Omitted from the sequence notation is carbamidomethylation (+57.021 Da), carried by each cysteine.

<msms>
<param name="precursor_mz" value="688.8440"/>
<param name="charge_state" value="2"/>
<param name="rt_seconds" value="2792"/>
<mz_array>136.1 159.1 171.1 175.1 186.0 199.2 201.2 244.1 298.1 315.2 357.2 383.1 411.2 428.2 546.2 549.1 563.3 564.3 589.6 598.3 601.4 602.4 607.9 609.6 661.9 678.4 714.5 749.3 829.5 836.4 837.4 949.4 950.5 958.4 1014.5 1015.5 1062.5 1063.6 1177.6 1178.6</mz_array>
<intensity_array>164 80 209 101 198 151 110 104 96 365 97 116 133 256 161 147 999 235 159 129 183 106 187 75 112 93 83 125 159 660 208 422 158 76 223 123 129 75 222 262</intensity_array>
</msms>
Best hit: ANELLSADPQYR [0.99]
Calculated monoisotopic mass: 1375.6732 Da; Explained intensity: 57%; Bonds covered: 8 of 11; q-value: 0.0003
Ion assignments: 136.1 [Y immonium] | 175.1 [y1] | 186.0 [b2] | 298.1 [b3-NH3] | 315.2 [b3] | 411.2 [b4-NH3] | 428.2 [b4] | 563.3 [y4] | 564.3 [y4 M+1] | 678.4 [y5] | 749.3 [y6] | 836.4 [y7] | 837.4 [y7 M+1] | 949.4 [y8] | 950.5 [y8 M+1] | 1062.5 [y9] | 1063.6 [y9 M+1]

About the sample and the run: The sample was digested using trypsin. MS instrument: Orbitrap Fusion | fragmentation: HCD. MS2 resolution: low (0.5 m/z tolerance).